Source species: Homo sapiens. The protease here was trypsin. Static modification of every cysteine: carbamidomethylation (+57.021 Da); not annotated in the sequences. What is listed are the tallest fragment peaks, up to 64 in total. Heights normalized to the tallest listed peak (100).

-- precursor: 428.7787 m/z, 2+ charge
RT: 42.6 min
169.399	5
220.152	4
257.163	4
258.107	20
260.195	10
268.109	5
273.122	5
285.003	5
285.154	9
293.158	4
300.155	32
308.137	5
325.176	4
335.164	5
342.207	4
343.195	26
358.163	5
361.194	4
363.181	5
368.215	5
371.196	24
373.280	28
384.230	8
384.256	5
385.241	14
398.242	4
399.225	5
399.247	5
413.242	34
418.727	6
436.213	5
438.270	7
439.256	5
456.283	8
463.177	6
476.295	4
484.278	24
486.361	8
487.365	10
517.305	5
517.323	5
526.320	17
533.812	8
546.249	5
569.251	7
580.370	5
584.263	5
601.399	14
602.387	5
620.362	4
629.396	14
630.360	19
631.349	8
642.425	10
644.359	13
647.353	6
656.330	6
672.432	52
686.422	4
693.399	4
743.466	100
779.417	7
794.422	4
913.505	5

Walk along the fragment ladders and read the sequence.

The precursor m/z of 428.7787 at charge 2+ translates to a neutral mass of 855.543 Da.

y ladder, read from the C-terminal end, beginning with water plus a proton (19.018):
y2 260.195: +241.177 = tentatively K + L/I, order unknown
y3 373.280: +113.085 = L/I
y4 486.361: +113.081 = L/I
y5 601.399: +115.038 = D
y6 672.432: +71.033 = A
y7 743.466: +71.034 = A
End of the y ladder to MH+: 113.08 = L/I

Starting from a proton (1.007), the b series reads from the N-terminus:
b ion 371.196: +370.189 = an unassigned stretch
b ion 484.278: +113.082 = L/I
Going from the last b ion to the whole peptide (MH+ minus water): 354.26 = an unassigned stretch

That gives LAADLL[241.177 Da]; these steps do not settle the rest. Leu and Ile weigh the same, so both are written L.

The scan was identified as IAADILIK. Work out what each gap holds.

Gap 241.177 -> IK (241.179)
Peptide mass: 855.543 Da (calculated).

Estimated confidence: 0.99
Peak labels: {"260.195": "y2", "373.280": "y3", "486.361": "y4", "601.399": "y5", "672.432": "y6", "743.466": "y7", "371.196": "b4", "484.278": "b5", "343.195": "a4", "456.283": "a5", "258.107": "int AAD", "300.155": "int ADI", "413.242": "int ADIL"}